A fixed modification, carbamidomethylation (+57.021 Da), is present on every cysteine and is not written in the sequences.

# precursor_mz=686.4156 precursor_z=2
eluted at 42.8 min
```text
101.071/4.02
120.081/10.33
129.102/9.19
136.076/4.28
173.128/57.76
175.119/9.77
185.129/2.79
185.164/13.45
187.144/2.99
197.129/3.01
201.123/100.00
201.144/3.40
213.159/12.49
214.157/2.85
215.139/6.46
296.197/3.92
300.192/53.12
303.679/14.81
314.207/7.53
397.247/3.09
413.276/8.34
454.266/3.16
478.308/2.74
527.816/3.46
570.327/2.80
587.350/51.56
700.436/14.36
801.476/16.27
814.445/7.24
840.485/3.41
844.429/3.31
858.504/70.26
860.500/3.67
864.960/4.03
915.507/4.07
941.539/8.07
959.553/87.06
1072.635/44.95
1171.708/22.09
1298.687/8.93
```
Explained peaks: 173.128 [a2], 175.119 [y1], 185.164 [int(VL-CO)], 187.144 [int(LT-CO)], 197.129 [int(LT-H2O)], 201.123 [b2], 213.159 [int(VL)], 215.139 [int(LT)], 296.197 [int(VLT-H2O)], 300.192 [b3], 314.207 [int(VLT)], 413.276 [b4], 527.816 [y10-H2O++], 570.327 [y5-NH3], 587.350 [y5], 700.436 [y6], 801.476 [y7], 858.504 [y8], 941.539 [y9-H2O], 959.553 [y9], 1072.635 [y10], 1171.708 [y11]
Best hit: TVVLTGTLPTLTR
Probability: 0.99
Modifications: none
Formula: C61H110N16O19
Error: +2.4 ppm
Matched intensity: 86%
Bond coverage: 8 of 12
Precursor neutral mass: 1370.817 Da

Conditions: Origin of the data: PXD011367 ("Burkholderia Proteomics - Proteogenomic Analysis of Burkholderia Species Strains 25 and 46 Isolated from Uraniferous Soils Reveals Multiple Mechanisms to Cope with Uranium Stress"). The biological source of the sample is Burkholderia sp. H5.7(2011). Recorded for this sample: strain: SRS-46; genome: SAMN08567954; material: cells; treatment: uranyl nitrate; dose: 1000 µM uranium; time: 1 day; medium: 4 M medium with 0.04% yeast extract. Protein digestion was performed with trypsin. What were the spectra measured on? Q Exactive.